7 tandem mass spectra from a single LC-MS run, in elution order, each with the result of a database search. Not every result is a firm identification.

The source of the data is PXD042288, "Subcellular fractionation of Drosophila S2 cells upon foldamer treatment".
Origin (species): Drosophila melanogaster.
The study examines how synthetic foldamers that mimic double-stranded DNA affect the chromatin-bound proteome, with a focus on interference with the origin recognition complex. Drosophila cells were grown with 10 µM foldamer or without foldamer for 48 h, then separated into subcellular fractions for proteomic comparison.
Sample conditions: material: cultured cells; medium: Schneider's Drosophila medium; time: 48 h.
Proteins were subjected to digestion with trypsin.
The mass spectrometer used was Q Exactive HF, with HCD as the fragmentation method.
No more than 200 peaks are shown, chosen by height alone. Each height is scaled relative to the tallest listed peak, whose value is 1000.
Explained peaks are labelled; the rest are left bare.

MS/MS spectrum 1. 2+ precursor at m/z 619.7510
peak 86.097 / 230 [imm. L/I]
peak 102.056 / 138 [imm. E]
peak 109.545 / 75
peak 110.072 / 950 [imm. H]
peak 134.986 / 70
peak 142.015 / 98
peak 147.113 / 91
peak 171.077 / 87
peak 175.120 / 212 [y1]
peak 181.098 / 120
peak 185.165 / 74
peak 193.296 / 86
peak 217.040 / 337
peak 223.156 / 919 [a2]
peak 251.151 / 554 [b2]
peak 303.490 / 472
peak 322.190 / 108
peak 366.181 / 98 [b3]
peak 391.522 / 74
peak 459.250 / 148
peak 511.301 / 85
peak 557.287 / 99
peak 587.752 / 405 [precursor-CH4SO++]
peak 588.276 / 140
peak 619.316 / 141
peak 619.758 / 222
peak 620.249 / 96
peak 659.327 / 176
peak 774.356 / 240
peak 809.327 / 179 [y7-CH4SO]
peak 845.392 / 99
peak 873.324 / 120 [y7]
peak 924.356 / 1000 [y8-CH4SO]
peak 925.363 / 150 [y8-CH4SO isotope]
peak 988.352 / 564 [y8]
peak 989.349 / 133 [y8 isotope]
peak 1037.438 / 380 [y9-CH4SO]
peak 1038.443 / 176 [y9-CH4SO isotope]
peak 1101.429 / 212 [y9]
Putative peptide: HIDC[+58.0055]GM[+15.9949]GFER [good]

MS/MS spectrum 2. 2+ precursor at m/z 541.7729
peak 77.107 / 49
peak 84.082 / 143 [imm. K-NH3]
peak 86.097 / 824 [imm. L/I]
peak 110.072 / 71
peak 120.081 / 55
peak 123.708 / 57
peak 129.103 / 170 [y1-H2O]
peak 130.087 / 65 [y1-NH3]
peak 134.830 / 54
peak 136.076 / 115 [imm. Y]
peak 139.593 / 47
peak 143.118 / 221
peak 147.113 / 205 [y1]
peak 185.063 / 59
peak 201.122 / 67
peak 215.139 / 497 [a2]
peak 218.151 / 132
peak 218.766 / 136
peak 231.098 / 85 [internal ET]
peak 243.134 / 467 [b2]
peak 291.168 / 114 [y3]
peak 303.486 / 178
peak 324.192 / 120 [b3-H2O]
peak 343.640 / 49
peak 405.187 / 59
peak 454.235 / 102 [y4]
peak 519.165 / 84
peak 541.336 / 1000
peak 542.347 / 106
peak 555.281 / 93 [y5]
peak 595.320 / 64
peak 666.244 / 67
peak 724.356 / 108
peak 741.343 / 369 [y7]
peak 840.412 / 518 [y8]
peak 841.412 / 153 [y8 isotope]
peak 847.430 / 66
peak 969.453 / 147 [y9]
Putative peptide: IEVGETYGSK [firm]
Modified residues: none
Matched intensity: 61%
Source protein: ATP-dependent RNA helicase DHX15 homolog (Dhx15, Q7K3M5)
Taxon: Drosophila melanogaster
Order not shown by the fragments: G4-E5, G8-S9

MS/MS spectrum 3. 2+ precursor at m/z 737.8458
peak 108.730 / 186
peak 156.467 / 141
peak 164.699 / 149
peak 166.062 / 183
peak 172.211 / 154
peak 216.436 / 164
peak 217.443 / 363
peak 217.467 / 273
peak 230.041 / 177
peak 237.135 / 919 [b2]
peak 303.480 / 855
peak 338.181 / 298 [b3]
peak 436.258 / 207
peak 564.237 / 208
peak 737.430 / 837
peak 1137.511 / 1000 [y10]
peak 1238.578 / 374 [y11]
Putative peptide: VHTPDQDATDFTK [tentative]

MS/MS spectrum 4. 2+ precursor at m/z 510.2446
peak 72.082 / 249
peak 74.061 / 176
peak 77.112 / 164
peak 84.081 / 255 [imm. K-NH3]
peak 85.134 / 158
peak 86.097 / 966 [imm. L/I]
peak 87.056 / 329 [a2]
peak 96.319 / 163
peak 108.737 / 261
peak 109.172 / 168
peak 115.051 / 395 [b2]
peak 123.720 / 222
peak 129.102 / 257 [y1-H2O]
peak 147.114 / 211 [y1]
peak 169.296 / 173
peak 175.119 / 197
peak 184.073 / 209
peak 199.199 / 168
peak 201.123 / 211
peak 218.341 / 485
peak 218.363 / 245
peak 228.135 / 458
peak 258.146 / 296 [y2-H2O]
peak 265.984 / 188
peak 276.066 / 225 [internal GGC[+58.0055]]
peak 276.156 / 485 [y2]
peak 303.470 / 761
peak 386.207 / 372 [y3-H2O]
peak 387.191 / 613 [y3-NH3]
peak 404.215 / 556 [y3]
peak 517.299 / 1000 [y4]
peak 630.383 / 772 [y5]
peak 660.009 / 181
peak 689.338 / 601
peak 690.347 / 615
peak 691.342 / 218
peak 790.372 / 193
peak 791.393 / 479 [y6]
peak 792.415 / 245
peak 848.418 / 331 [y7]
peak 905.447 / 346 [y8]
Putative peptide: GGGGC[+58.0055]LLQEK [good]

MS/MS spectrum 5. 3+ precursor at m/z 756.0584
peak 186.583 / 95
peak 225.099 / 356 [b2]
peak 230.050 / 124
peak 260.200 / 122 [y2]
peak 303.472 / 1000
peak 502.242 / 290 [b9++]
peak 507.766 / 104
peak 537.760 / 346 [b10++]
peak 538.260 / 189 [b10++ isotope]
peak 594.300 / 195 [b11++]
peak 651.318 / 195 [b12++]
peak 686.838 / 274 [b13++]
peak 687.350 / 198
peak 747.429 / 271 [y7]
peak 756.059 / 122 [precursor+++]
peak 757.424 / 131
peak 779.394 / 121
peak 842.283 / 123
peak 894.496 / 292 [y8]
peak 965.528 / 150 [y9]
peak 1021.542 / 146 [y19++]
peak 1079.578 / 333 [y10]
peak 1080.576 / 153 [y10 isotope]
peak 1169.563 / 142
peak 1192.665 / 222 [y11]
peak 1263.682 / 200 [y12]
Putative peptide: SHSNALHQQALNAFASTEVLK [good]
Modified residues: none
Matched intensity: 65%
Source protein: 3'(2'),5'-bisphosphate nucleotidase 1 (Dmel\CG7789, Q9VAG9)
Taxon: Drosophila melanogaster
Order not shown by the fragments: S1-H2, S3-Q9, A15-V19, L20-K21

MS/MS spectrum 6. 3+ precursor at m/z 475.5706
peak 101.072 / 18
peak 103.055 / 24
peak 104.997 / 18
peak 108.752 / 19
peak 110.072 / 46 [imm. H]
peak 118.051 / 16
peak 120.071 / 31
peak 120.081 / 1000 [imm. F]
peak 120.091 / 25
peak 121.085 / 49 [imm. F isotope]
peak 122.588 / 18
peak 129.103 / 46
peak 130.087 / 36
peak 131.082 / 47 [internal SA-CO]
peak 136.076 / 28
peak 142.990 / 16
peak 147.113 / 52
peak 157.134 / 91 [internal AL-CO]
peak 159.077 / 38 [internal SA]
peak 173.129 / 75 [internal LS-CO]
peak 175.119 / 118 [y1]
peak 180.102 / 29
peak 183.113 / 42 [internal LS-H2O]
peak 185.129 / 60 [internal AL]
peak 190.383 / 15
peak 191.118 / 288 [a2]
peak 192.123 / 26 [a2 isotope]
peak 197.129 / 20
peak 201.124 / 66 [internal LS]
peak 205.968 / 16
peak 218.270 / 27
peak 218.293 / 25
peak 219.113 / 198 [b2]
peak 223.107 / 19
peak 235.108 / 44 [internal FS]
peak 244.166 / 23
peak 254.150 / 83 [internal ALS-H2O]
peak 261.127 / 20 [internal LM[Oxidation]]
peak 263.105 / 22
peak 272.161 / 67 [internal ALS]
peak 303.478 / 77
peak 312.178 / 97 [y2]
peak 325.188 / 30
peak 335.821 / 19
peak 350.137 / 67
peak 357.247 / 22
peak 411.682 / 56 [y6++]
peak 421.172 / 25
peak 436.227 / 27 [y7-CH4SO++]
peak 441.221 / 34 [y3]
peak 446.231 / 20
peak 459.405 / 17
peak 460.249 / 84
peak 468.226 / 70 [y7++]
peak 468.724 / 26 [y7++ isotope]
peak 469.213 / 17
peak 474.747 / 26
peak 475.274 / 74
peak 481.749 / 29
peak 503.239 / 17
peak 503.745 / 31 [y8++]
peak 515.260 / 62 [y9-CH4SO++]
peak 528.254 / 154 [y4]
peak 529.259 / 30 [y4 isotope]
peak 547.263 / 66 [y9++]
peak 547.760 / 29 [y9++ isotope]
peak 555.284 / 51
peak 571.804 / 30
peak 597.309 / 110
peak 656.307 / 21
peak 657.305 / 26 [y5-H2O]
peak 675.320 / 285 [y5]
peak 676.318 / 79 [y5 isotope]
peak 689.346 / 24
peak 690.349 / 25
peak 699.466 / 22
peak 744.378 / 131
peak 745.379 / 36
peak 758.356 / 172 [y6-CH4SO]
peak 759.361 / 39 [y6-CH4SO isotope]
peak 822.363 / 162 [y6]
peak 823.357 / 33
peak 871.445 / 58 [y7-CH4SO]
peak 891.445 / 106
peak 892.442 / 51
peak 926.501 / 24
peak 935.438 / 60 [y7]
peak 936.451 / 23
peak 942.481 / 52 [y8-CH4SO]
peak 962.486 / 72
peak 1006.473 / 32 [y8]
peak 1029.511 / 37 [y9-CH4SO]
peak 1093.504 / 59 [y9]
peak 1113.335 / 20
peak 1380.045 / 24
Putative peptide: FALSALM[Oxidation]FSEHR [firm]
Modified residues: oxidation on M7
Matched intensity: 69%
Source protein: LD24646p (pch2, Q8SX76)
Taxon: Drosophila melanogaster
Order not shown by the fragments: F1-A2

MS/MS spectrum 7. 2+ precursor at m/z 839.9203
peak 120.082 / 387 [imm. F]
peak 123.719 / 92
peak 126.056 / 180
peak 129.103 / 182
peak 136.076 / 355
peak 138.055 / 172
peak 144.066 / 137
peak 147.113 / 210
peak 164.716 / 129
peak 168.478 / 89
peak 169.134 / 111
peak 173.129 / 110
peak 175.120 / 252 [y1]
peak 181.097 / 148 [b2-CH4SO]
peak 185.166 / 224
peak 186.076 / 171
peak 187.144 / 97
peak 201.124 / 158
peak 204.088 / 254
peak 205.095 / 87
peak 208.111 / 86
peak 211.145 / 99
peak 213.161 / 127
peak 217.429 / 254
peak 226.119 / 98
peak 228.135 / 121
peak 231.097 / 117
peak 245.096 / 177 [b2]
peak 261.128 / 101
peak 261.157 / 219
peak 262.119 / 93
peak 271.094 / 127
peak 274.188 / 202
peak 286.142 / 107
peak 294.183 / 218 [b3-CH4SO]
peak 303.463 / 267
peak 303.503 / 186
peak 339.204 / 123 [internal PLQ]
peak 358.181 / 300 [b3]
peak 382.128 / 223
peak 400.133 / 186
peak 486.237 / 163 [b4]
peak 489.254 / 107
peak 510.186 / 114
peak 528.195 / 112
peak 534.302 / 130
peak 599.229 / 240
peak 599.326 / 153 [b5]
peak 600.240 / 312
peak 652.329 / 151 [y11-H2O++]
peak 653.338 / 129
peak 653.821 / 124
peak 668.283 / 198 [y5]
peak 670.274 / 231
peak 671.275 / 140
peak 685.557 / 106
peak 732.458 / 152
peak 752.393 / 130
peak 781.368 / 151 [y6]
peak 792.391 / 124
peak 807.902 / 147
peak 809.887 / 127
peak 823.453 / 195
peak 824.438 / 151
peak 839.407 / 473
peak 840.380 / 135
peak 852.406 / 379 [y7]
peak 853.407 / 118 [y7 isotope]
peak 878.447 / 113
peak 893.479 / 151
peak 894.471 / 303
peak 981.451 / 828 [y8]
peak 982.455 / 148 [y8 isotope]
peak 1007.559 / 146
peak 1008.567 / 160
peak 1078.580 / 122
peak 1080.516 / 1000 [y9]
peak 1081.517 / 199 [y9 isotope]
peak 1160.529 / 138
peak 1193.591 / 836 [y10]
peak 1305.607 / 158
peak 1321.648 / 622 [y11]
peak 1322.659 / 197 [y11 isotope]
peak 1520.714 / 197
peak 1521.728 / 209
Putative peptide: M[+15.9949]PLQLVEALC[+58.0055]GFQR [good]
Source protein: DnaJ-like-2, isoform A (Droj2, Q9VFV9)
Taxon: Drosophila melanogaster